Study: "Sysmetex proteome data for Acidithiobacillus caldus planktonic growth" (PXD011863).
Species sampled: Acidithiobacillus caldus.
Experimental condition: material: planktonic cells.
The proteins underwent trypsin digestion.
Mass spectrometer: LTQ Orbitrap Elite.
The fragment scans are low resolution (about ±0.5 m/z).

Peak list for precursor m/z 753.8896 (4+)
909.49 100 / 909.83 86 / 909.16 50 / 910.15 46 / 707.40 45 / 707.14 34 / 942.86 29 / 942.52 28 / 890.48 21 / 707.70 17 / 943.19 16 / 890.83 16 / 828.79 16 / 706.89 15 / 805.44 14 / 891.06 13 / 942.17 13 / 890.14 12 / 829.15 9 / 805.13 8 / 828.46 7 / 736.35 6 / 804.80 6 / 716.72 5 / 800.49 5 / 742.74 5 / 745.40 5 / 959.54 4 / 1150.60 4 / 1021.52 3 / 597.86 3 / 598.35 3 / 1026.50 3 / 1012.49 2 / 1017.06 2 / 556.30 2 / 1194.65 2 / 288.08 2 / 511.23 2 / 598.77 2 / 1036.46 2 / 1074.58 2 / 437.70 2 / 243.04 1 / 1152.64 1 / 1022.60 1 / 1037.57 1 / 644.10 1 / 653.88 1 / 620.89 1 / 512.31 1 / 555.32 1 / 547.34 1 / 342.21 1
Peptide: GMVGGQAIDLAAVGHELAQPALEQMHLQK (very likely)
Chemical formula: C130H214N38O40S2; Monoisotopic mass: 3011.5321 Da; Precursor error: -0.9 ppm; Matched intensity: 33%; Backbone bonds with an ion: 8 of 28; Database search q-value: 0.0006; Protein's organism: Acidithiobacillus caldus; Measured neutral mass: 3011.529 Da; Order taken from the database: G1-V3, G5-Q6, I8-D9, A11-Q19, P20-A21, L22-K29
Interpreted peaks: 909.83 [b(19) 2+]; 909.16 [y(26) 3+]; 942.52 [b(10)]; 890.48 [y(25) 3+]; 828.79 [y(23) 3+]; 829.15 [b(9)]; 805.13 [y(22) 3+]; 597.86 [y(10) 2+]; 1026.50 [y(8)]